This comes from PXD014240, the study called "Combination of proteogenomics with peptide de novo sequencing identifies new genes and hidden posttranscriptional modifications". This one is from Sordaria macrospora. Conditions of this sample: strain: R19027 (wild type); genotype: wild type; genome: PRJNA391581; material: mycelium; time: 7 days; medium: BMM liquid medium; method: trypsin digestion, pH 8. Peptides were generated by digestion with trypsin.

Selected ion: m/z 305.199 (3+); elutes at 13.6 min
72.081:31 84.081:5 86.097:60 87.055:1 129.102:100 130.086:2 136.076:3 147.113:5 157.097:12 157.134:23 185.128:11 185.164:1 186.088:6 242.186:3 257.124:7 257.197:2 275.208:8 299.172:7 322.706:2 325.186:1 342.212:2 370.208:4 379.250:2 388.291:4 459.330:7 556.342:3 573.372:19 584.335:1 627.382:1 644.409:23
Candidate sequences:
#1 GVLANALKK (confident)
Modified residues: none | Calculated mass: 912.5757 Da | Backbone bonds with an ion: 7 of 8 | From protein: Hamartin (SMACR_00891, A0A8S8ZN76) | Protein's organism: Sordaria macrospora | Residues the ladder does not order: G1-V2
Annotated peaks: [(72.081, "imm(V)"), (84.081, "imm(K-NH3)"), (86.097, "imm(L/I)"), (87.055, "imm(N)"), (129.102, "a2"), (130.086, "y1-NH3"), (147.113, "y1"), (157.097, "b2"), (157.134, "LA-CO internal"), (185.128, "LA internal"), (186.088, "AN internal"), (242.186, "a3"), (257.124, "ANA internal"), (257.197, "y2-H2O"), (275.208, "y2"), (299.172, "LAN internal"), (322.706, "y6++"), (370.208, "LANA internal"), (379.250, "y7++"), (388.291, "y3"), (459.330, "y4"), (556.342, "y5-NH3"), (573.372, "y5"), (627.382, "y6-NH3"), (644.409, "y6")]